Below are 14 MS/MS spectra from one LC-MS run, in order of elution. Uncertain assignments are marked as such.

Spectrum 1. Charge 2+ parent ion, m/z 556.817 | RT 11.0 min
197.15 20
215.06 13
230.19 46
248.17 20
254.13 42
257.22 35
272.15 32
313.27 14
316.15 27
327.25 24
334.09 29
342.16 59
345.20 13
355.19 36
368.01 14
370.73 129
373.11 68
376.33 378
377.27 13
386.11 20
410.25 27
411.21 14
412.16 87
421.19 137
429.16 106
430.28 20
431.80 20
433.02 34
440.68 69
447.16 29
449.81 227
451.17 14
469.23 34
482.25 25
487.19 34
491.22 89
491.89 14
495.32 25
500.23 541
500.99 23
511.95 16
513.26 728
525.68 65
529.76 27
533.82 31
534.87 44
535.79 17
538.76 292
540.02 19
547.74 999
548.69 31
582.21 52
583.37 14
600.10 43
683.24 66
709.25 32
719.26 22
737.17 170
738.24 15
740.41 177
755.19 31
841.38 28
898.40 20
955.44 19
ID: (+42.01)-ATGTGK(+42.01)HK(+229.16) [99%]
Modified residues: acetylation on the N-terminus, acetylation on K6 and a TMT 6/10/11-plex tag on K8
Formula: C45[13C]4H82N13[15N]O15
Intensity explained: 75%
Species: Homo sapiens
Observed mass: 1111.619 Da
Order not shown by the fragments: none
Peak assignments:
547.74,precursor-H2O++
513.26,y2+
500.23,y7++
376.33,y1+
449.81,y6++
740.41,y4+
737.17,b7+
421.19,y5++
370.73,y4++
491.22,y7-H2O++
412.16,b5-H2O+
373.11,b4+
683.24,y3+
582.21,b6-H2O+
600.10,b6+
254.13,b3-H2O+
355.19,b4-H2O+
272.15,b3+
709.25,a7+
841.38,y5+
495.32,y2-H2O+
719.26,b7-H2O+
898.40,y6+
738.24,b7+ isotope
583.37,b6-H2O+ isotope
377.27,y1+ isotope

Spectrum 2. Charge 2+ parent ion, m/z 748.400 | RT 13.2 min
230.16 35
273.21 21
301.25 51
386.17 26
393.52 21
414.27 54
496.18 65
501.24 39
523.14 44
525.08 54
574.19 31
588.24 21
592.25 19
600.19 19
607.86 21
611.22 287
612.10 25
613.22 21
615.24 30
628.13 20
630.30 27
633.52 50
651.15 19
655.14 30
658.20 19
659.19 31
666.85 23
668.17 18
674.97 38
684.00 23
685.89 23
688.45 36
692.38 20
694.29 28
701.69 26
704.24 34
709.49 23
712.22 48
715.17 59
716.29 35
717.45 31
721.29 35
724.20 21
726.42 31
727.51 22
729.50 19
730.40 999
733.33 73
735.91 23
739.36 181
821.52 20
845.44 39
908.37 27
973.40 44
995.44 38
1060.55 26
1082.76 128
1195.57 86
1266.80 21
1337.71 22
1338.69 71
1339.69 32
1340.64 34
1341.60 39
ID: (+229.16)-ALSSSK(+42.01)QSSSSR [99%]
Modified residues: a TMT 6/10/11-plex tag on the N-terminus and acetylation on K6
Formula: C57[13C]4H107N18[15N]O24
Intensity explained: 23%
Species: Homo sapiens
Observed mass: 1494.785 Da
Order not shown by the fragments: S5-K6, S9-R12
Peak assignments:
739.36,precursor-H2O++
1082.76,y10+
1195.57,y11+
414.27,b2+
301.25,b1+
973.40,b7+
523.14,y5+
845.44,b6+
501.24,b3+
995.44,y9+
908.37,y8+
1060.55,b8+
386.17,a2+
273.21,a1+
588.24,b4+

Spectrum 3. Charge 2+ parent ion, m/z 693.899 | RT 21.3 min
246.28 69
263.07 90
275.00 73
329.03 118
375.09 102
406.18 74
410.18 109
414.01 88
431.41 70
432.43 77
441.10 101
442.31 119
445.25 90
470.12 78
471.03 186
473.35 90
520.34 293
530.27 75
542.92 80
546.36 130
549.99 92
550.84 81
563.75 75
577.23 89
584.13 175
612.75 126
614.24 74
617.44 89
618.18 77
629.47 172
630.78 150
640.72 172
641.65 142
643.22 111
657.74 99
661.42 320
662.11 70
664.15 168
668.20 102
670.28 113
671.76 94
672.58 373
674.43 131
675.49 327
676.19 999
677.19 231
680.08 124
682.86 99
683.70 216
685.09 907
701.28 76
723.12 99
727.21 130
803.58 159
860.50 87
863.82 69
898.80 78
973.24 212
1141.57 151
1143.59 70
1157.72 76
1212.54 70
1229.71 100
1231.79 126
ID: (+229.16)-ALK(+42.01)LNSNEAR [98%]
Modified residues: a TMT 6/10/11-plex tag on the N-terminus and acetylation on K3
Formula: C56[13C]4H104N17[15N]O19
Intensity explained: 20%
Species: Homo sapiens
Observed mass: 1385.783 Da
Order not shown by the fragments: A1-L2, L4-N5, S6-N7
Peak assignments:
685.09,precursor-H2O++
973.24,y8+
471.03,y4-H2O+
584.13,b3+
1141.57,b8+
375.09,y3+
414.01,b2+
406.18,b5++
1212.54,b9+

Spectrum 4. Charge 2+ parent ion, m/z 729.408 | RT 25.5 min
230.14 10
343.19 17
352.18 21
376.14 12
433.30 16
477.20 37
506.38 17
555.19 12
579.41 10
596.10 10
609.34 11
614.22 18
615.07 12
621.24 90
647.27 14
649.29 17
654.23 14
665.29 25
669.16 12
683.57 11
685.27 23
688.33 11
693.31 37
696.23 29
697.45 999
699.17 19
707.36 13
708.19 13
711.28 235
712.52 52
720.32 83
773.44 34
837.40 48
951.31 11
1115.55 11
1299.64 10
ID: (+229.16)-LYDSM(+15.99)K(+42.01)GK(+229.16) [90%]
Modified residues: a TMT 6/10/11-plex tag on the N-terminus, oxidation on M5, acetylation on K6 and a TMT 6/10/11-plex tag on K8
Formula: C59[13C]8H110N12[15N]2O19S
Intensity explained: 10%
Observed mass: 1456.801 Da
Order not shown by the fragments: L1-Y2, S4-K8
Peak assignments:
621.24,b3+
720.32,precursor-H2O++
477.20,y6++

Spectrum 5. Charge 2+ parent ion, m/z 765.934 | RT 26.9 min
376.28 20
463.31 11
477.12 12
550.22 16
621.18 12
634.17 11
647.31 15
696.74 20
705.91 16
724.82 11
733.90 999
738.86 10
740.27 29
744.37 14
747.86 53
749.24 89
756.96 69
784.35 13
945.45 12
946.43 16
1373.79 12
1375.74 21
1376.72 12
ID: (+229.16)-SK(+42.01)M(+15.99)IYASSK(+229.16) [90%]
Modified residues: a TMT 6/10/11-plex tag on the N-terminus, acetylation on K2, oxidation on M3 and a TMT 6/10/11-plex tag on K9
Formula: C62[13C]8H117N13[15N]2O20S
Intensity explained: 8%
Observed mass: 1529.853 Da
Order not shown by the fragments: S1-A6
Peak assignments:
756.96,precursor-H2O++
376.28,y1+
550.22,y3+
463.31,y2+

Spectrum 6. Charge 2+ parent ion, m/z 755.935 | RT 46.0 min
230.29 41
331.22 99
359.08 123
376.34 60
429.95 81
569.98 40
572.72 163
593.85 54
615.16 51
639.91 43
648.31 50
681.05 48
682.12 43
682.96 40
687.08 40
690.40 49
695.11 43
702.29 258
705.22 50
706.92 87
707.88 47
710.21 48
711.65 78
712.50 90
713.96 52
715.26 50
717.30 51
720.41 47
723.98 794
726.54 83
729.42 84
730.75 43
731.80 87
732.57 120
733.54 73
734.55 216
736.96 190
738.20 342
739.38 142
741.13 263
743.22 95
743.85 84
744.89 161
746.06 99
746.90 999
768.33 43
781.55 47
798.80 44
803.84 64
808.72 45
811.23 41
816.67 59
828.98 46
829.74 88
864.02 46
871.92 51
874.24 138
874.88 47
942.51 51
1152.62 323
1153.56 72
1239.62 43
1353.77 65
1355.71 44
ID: (+229.16)-EPIIC(+57.02)K(+42.01)NIPR [90%]
Modified residues: a TMT 6/10/11-plex tag on the N-terminus, carbamidomethylation on C5 and acetylation on K6
Formula: C64[13C]4H116N17[15N]O18S
Intensity explained: 24%
Species: Homo sapiens
Observed mass: 1509.855 Da
Order not shown by the fragments: P2-I3, I4-I8, P9-R10
Peak assignments:
746.90,precursor-H2O++
1152.62,y9+
359.08,b1+
331.22,a1+
1153.56,y9+ isotope
942.51,y7+
1239.62,b8+

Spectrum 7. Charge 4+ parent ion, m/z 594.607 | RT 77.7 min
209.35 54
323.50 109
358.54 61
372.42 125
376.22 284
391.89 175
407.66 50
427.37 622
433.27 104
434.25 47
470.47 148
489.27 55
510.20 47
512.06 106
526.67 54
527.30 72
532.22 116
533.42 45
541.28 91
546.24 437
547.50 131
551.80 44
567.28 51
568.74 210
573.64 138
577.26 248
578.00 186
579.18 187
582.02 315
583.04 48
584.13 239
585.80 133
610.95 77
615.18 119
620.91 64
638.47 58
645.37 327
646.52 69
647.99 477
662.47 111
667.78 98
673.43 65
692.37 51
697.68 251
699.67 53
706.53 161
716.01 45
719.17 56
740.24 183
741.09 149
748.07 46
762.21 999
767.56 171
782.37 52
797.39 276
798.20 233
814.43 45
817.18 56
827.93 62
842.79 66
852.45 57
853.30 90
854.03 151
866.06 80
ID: (+229.16)-VREEVPLELVEAHVK(+42.01)K(+229.16) [99%]
Modified residues: a TMT 6/10/11-plex tag on the N-terminus, acetylation on K15 and a TMT 6/10/11-plex tag on K16
Formula: C102[13C]8H185N25[15N]2O30
Intensity explained: 53%
Species: Homo sapiens
Observed mass: 2374.399 Da
Order not shown by the fragments: V1-E4, E8-L9
Peak assignments:
762.21,b11++
427.37,y5++
647.99,b9++
546.24,y2+
645.37,y3+
376.22,y1+
797.39,b12++
697.68,b10++
391.89,y4++
767.56,y11++
470.47,b6++
372.42,b4++
662.47,y9++
512.06,y11+++
541.28,y7++
853.30,y5+
866.06,b13++
646.52,y3+ isotope
817.18,y12++
719.17,y10++
782.37,y4+

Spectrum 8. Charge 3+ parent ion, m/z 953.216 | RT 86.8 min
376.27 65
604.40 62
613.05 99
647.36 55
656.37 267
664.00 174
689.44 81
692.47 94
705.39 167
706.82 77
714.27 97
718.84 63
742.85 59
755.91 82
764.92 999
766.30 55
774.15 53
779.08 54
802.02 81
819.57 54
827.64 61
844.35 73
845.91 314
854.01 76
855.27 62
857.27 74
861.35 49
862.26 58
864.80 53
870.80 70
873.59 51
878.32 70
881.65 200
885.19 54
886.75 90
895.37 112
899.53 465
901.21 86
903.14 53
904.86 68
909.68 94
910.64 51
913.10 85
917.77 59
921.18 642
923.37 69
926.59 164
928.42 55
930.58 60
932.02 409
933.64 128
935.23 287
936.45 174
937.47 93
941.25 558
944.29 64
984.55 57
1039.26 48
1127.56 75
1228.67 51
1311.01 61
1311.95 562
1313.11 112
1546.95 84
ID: (+229.16)-TSSLAPVVGTTTTTPSPSAIK(+42.01)AAAK(+229.16) [90%]
Modified residues: a TMT 6/10/11-plex tag on the N-terminus, acetylation on K21 and a TMT 6/10/11-plex tag on K25
Formula: C120[13C]8H219N29[15N]2O41
Intensity explained: 32%
Species: Homo sapiens
Observed mass: 2856.626 Da
Order not shown by the fragments: T1-A5, P6-V8, G9-T13, P15-S16, P17-A24
Peak assignments:
764.92,b14-H2O++
1311.95,y11+
656.37,y11++
664.00,b12-H2O++
926.59,y7-NH3+
1313.11,y11+ isotope
714.27,b13-H2O++
1546.95,b14+
689.44,b5+
706.82,y12++
1127.56,y9+
376.27,y1+
984.55,b8+
774.15,b14++

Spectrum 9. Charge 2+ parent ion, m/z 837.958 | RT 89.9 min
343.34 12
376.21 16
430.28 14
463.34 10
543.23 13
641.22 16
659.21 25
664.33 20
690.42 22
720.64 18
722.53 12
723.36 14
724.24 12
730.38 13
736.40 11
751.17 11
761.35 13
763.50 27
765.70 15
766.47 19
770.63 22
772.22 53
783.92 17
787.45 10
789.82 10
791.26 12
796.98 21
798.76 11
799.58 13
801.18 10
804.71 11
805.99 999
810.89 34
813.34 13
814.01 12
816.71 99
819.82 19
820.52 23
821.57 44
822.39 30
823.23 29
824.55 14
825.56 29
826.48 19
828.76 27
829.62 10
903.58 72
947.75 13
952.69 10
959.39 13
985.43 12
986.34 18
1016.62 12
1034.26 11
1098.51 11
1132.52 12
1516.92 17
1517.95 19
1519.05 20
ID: (+229.16)-LSAYVSYGGLLM(+15.99)R [75%]
Observed mass: 1673.901 Da
Peak assignments:
825.56,y7+
763.50,b5+
664.33,b4+
826.48,y7+ isotope

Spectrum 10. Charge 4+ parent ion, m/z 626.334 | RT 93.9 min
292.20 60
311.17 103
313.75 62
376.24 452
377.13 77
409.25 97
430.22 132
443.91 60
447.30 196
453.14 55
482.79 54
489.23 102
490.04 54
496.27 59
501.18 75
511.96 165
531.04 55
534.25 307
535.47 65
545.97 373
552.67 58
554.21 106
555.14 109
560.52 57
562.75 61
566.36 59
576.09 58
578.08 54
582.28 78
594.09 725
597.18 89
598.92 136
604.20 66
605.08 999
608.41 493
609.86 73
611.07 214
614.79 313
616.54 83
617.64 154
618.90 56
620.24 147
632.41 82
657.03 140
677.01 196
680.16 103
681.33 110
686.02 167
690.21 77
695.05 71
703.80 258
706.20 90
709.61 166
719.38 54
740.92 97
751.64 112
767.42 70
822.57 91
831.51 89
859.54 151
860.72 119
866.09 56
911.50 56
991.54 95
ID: (+229.16)-FGIAAK(+42.01)YQIDPDAC(+57.02)FSAK(+229.16) [99%]
Modified residues: a TMT 6/10/11-plex tag on the N-terminus, acetylation on K6, carbamidomethylation on C14 and a TMT 6/10/11-plex tag on K18
Formula: C109[13C]8H178N24[15N]2O32S
Intensity explained: 27%
Species: Homo sapiens
Observed mass: 2501.307 Da
Order not shown by the fragments: G2-K6, P11-C14
Peak assignments:
376.24,y1+
534.25,y3+
447.30,y2+
677.01,y10++
709.61,y17+++
511.96,b7++
859.54,b6+
620.24,y9++
430.22,y2-NH3+ or b6++
681.33,y4+
740.92,y11++
822.57,y12++ or b13-H2O++
831.51,b13++ or a6+
632.41,b9++
562.75,y8++
911.50,b14++

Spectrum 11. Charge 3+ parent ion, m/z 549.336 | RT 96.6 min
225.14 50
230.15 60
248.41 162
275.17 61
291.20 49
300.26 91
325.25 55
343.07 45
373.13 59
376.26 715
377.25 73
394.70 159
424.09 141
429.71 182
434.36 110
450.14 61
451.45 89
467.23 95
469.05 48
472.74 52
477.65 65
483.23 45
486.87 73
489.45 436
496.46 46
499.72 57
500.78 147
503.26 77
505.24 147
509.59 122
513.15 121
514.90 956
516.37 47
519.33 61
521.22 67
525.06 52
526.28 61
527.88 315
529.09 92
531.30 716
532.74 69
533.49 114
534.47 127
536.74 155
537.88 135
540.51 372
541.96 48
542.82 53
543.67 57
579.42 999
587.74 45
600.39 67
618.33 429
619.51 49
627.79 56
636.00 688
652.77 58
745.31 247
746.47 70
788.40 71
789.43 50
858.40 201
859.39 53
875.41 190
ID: (+229.16)-EIC(+57.02)LLK(+42.01)ELK(+229.16) [98%]
Modified residues: a TMT 6/10/11-plex tag on the N-terminus, carbamidomethylation on C3, acetylation on K6 and a TMT 6/10/11-plex tag on K9
Formula: C69[13C]8H134N14[15N]2O20S
Intensity explained: 53%
Species: Homo sapiens
Observed mass: 1644.986 Da
Order not shown by the fragments: E1-L4
Peak assignments:
579.42,b7++
514.90,b6++
376.26,y1+
636.00,b8++
489.45,y2+
618.33,y3+
745.31,b4+
858.40,b5+
429.71,b5++
394.70,y4++
451.45,y5++
377.25,y1+ isotope
788.40,y4+
746.47,b4+ isotope
600.39,y3-H2O+
373.13,b4++
859.39,b5+ isotope
619.51,y3+ isotope

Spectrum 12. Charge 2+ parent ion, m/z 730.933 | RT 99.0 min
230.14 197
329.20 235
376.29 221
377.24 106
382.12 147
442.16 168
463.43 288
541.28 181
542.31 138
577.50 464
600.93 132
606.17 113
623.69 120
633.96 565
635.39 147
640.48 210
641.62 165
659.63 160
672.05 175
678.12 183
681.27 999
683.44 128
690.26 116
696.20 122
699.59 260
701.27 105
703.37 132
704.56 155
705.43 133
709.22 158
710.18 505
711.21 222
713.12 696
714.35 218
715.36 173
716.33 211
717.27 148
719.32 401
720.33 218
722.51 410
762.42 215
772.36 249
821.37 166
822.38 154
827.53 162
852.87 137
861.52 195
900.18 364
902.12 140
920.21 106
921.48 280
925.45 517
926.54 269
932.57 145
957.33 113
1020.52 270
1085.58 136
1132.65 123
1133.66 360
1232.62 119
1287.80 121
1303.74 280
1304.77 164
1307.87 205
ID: (+229.16)-VIVVWFQNAR [60%]
Observed mass: 1459.851 Da
Peak assignments:
329.20,b1+
640.48,b4+
541.28,b3+
442.16,b2+
821.37,y6+
635.39,y5+
1132.65,y9+

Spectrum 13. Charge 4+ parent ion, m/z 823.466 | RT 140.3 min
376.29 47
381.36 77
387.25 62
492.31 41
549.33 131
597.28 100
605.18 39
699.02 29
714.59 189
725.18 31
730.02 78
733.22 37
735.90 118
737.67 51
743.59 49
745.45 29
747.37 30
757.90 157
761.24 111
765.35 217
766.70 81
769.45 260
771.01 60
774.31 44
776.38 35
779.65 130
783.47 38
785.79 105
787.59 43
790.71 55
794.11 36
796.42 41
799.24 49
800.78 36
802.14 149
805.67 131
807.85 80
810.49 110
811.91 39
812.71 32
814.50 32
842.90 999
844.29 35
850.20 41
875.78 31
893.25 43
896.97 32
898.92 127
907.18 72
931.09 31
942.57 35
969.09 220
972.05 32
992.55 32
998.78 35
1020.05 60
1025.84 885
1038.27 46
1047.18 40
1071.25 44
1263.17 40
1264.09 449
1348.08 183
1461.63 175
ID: (+229.16)-K(+229.16)PADIPQGSLAYLEQASANIPAPLK(+42.01)PT [99%]
Modified residues: a TMT 6/10/11-plex tag on the N-terminus, a TMT 6/10/11-plex tag on K1 and acetylation on K25
Formula: C144[13C]8H246N34[15N]2O44
Intensity explained: 35%
Species: Homo sapiens
Observed mass: 3289.835 Da
Order not shown by the fragments: K1-I5, P6-A11, E14-A16, S17-A18, N19-I20, P21-A22, P23-L24, P26-T27
Peak assignments:
1025.84,b25+++
1264.09,b20++
769.45,b11++
765.35,y7+
1348.08,b22++
597.28,y5+
907.18,b13++
387.25,y3+
1071.25,b16++
492.31,b5++
796.42,y15++
992.55,y9+
747.37,y7-H2O+

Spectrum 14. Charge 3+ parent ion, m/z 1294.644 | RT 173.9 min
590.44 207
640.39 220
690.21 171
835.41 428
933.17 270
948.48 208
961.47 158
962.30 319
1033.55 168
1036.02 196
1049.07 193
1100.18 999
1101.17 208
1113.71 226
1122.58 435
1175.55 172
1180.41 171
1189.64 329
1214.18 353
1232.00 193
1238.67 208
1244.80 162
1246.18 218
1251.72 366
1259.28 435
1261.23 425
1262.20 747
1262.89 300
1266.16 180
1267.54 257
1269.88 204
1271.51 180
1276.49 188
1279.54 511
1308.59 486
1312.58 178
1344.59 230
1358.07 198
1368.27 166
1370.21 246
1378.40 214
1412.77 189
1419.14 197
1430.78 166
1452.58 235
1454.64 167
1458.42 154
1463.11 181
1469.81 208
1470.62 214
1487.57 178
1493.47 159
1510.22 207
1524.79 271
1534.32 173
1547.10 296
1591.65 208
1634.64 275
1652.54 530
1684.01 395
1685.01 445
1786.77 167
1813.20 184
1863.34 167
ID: (+229.16)-FSDAGQPMSFVLEFHFEPNEYFTNEVLTK(+229.16) [90%]
Modified residues: a TMT 6/10/11-plex tag on the N-terminus and a TMT 6/10/11-plex tag on K29
Formula: C175[13C]8H263N37[15N]2O52S
Intensity explained: 31%
Species: Homo sapiens
Observed mass: 3880.910 Da
Order not shown by the fragments: F1-D3, A4-Q6, P7-E13, F16-E17, P18-F22, T23-V26, L27-K29
Peak assignments:
1100.18,b17++
1652.54,y26++
1279.54,b10-H2O+
1685.01,y12+ isotope
1122.58,y16++
835.41,b6+
1261.23,b20-H2O++
1684.01,y12+
962.30,b15++
1113.71,y16-H2O++
590.44,y3+
1049.07,y15++
1033.55,y7+

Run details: Species sampled: Homo sapiens. Paired high grade serous ovarian cancer cell lines taken from three patients before and after acquiring platinum resistance were treated with carboplatin (8 and 24 hours) or vehicle, in biological triplicate, and profiled by multiomics to find pathways linked to resistance. These runs are the acetylome of the cell lines, multiplexed as six TMT-10plex groups, each with a pooled bridge channel. Experimental condition: material: cells; health: high grade serous ovarian cancer; extract: acetyl-lysine peptide enrichment (acetylome); multiplexed conditions: cell line pairs (platinum-sensitive and resistant), carboplatin 8 h, 24 h or vehicle, plus bridge channel. The enzyme used for digestion was trypsin. Setup: Orbitrap Fusion, CID. Fragments were measured at unit resolution, so match them within 0.5 m/z.